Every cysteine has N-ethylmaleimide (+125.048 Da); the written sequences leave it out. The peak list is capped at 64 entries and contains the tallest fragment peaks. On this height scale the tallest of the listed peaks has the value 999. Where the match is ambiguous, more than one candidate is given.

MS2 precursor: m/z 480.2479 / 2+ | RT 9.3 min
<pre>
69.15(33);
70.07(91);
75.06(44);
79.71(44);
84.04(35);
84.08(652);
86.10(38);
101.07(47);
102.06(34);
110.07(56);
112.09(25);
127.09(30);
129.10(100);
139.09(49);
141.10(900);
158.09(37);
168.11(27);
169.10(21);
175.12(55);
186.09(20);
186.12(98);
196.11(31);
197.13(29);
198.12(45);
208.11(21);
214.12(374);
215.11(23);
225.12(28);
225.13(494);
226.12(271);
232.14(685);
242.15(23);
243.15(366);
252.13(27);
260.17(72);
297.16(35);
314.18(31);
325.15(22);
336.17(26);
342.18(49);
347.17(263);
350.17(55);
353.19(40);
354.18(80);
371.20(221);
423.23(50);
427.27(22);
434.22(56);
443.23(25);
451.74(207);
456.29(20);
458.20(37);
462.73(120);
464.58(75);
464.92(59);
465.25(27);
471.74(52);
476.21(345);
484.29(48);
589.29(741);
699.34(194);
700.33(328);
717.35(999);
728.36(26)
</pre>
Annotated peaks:
717.35	y6
589.29	y5
232.14	y2
476.21	y4
700.33	y6-NH3
347.17	y3
371.20	b2
699.34	y6-H2O
354.18	b2-NH3
175.12	y1
350.17	y6-H2O++
471.74	parent-NH3++
484.29	b3
101.07	imm. Q
353.19	b2-H2O
86.10	imm. L/I
458.20	y4-H2O
158.09	y1-NH3
84.04	imm. E-H2O
102.06	imm. E
728.36	b5
112.09	imm. R-NH3
215.11	y2-NH3
242.15	internal-QL
456.29	a3
Call: K[+114.0429]QLEDGR - 99%
Modifications: a diglycine remnant of ubiquitin on K1 | Formula: C38H66N14O15 | Precursor mass error: -2.0 ppm | Bond coverage: 6 of 6 | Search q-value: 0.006 | Stretches of unproven order: none

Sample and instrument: Species: Caenorhabditis elegans. Digestion enzyme: trypsin. Instrument used: Q Exactive HF. Fragmentation used: HCD.